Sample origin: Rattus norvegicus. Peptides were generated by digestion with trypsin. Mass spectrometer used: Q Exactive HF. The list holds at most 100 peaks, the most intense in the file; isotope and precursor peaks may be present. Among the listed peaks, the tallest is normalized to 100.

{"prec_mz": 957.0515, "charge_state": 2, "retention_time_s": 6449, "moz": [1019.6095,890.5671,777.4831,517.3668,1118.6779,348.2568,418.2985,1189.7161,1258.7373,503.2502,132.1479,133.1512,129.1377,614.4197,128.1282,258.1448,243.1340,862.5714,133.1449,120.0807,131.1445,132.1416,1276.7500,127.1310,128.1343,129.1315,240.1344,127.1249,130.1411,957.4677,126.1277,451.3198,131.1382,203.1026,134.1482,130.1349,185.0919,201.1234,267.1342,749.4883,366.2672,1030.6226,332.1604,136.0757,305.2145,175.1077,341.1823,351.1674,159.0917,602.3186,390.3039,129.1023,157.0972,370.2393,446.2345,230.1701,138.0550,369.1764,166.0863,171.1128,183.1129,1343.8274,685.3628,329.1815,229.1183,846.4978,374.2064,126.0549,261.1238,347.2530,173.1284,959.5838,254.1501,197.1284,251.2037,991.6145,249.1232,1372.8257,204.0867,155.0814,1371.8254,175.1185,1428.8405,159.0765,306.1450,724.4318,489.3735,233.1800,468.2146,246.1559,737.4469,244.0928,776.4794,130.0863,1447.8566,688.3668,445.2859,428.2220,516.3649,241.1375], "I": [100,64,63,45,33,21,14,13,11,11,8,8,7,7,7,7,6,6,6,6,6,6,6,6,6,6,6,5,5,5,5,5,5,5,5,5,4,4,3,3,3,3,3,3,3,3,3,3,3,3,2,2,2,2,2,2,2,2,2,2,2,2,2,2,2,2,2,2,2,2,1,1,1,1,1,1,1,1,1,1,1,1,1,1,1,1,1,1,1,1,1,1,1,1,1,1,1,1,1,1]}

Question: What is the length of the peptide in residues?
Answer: Its length is 15 residues.

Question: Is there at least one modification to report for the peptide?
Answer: Yep: a TMTpro tag on the N-terminus.

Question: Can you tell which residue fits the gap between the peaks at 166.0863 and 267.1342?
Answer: Spacing 101.0479 -> threonine (T), residue mass 101.0477.

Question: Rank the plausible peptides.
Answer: [TMTpro]-IVPYIEVASLGVTTF, probability 0.99

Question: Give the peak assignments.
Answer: 120.0807: Imm-F | 126.1277: tag reporter | 127.1249: tag reporter | 127.1310: tag reporter | 128.1282: tag reporter | 128.1343: tag reporter | 129.1023: internal GV-CO | 129.1315: tag reporter | 129.1377: tag reporter | 130.1349: tag reporter | 130.1411: tag reporter | 131.1382: tag reporter | 131.1445: tag reporter | 132.1416: tag reporter | 132.1479: tag reporter | 133.1449: tag reporter | 133.1512: tag reporter | 134.1482: tag reporter | 136.0757: Imm-Y | 157.0972: internal GV | 159.0765: internal AS | 166.0863: y1 | 171.1128: internal VA | 173.1284: internal SL-CO | 175.1077: internal TT-CO | 183.1129: internal SL-H2O | 185.0919: internal TT-H2O | 197.1284: internal VP | 201.1234: internal SL | 203.1026: internal TT | 229.1183: internal EV | 240.1344: internal VAS-H2O | 241.1375: internal VAS-H2O M+1 | 243.1340: internal IE | 249.1232: y2-H2O | 258.1448: internal VAS | 261.1238: internal PY | 267.1342: y2 | 305.2145: intact tag | 329.1815: internal ASLG | 374.2064: internal PYI | 390.3039: a1 | 418.2985: b1 | 489.3735: a2 | 503.2502: internal PYIE | 517.3668: b2 | 602.3186: internal PYIEV | 614.4197: b3 | 749.4883: a4 | 777.4831: b4 | 862.5714: a5 | 890.5671: b5 | 991.6145: a6 | 1019.6095: b6 | 1118.6779: b7 | 1189.7161: b8 | 1258.7373: b9-H2O | 1276.7500: b9 | 1371.8254: b10-H2O | 1372.8257: b10-H2O M+1 | 1428.8405: b11-H2O

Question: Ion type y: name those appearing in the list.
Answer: y1 and y2.

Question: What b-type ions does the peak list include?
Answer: b1, b2, b3, b4, b5, b6, b7, b8 and b9.

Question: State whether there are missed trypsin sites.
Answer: Missed cleavages: none.

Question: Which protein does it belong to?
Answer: Prosaposin receptor GPR37 (Gpr37, Q9QYC6), residues 326 to 340.